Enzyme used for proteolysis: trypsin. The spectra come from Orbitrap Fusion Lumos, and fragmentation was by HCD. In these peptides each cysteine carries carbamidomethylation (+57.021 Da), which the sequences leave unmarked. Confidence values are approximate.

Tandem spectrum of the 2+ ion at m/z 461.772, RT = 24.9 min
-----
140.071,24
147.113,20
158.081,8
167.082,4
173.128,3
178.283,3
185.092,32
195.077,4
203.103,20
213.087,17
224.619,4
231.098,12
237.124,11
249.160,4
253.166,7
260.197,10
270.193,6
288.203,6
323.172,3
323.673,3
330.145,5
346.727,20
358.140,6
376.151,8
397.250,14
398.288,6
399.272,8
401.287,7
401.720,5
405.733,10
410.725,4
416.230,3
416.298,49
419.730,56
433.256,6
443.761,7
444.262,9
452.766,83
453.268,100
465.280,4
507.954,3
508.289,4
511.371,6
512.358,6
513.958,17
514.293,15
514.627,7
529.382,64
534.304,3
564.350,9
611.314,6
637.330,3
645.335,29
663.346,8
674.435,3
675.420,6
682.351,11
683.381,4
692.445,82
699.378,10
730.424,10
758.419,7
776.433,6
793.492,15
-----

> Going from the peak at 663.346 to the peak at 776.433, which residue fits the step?
The two peaks differ by 113.087; this matches leucine or isoleucine (L/I), residue mass 113.084.

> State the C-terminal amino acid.
The residue is lysine (K).

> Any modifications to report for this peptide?
None.

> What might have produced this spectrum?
{"ETYLRIK": "secure, 99%"}

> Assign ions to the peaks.
m/z 147.113: y1
m/z 203.103: a2
m/z 213.087: b2-H2O
m/z 231.098: b2
m/z 260.197: y2
m/z 270.193: int(LR)
m/z 323.172: b5-H2O²⁺
m/z 346.727: y5²⁺
m/z 376.151: b3-H2O
m/z 397.250: y6²⁺
m/z 398.288: y3-H2O
m/z 399.272: y3-NH3
m/z 416.298: y3
m/z 433.256: int(YLR)
m/z 452.766: precursor-H2O²⁺
m/z 511.371: y4-H2O
m/z 512.358: y4-NH3
m/z 529.382: y4
m/z 534.304: int(TYLR)
m/z 645.335: b5-H2O
m/z 663.346: b5
m/z 675.420: y5-NH3
m/z 692.445: y5
m/z 758.419: b6-H2O
m/z 776.433: b6
m/z 793.492: y6

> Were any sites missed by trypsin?
Missed cleavage count: 1; located after R5.

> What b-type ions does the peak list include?
b2, b5 and b6.

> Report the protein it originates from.
Serine/threonine-protein kinase PLK1 (PLK1, P53350, Homo sapiens), residues 258 to 264; it is shared, with other genes numbering 1.